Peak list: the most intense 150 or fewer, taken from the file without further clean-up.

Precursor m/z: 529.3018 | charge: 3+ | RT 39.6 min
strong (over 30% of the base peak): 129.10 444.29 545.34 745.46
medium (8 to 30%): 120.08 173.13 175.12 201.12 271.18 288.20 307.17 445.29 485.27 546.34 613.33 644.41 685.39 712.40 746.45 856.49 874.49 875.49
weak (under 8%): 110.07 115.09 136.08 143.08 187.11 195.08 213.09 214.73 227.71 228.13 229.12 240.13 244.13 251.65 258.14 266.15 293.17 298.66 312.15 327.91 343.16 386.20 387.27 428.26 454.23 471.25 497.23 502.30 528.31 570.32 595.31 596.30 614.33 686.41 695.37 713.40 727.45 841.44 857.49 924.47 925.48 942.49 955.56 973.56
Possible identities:
  AAKDVQVETVTGVLR (prob. 99%)
Mods: none | Backbone bonds with an ion: 13 of 14 | Protein match: ATP citrate synthase (ASPBRDRAFT_113999, A0A1L9V0K1) | Position in protein: 108-122 | Protein's organism: Aspergillus brasiliensis | Order not fixed by the main ion series: none
Peak labels: 545.34 (y(5)), 745.46 (y(7)), 444.29 (y(4)), 613.33 (b(6)), 644.41 (y(6)), 175.12 (y(1)), 874.49 (y(8)), 712.40 (b(7)), 546.34 (y(5) 13C), 856.49 (y(8)-H2O), 173.13 (int(TV-CO)), 271.18 (b(3)), 485.27 (b(5)), 288.20 (y(2)), 201.12 (int(TV)), 307.17 (b(6)²⁺), 875.49 (y(8) 13C), 445.29 (y(4) 13C), 258.14 (int(VTG)), 386.20 (b(4)), 115.09 (a(2)), 924.47 (b(9)-H2O), 695.37 (b(7)-NH3), 973.56 (y(9)), 471.25 (int(KDVQ)), 343.16 (int(DVQ)), 387.27 (y(3)), 614.33 (b(6) 13C), 942.49 (b(9)), 596.30 (b(6)-NH3), 143.08 (b(2)), 841.44 (b(8)), 240.13 (int(VTG-H2O)), 857.49 (y(8)-H2O 13C), 727.45 (y(7)-H2O), 713.40 (b(7) 13C), 244.13 (int(KD)), 229.12 (int(VE)), 925.48 (b(9)-H2O 13C), 298.66 (b(6)-NH3²⁺), 955.56 (y(9)-H2O), 228.13 (int(VQ))

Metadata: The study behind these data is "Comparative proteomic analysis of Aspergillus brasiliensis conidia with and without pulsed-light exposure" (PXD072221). The material is from Aspergillus brasiliensis CBS 101740. Recorded for this sample: strain: CBS 101740; material: conidia; treatment: pulsed light; dose: 1.24 J/cm2. Enzyme: trypsin. These spectra were measured on Q Exactive HF.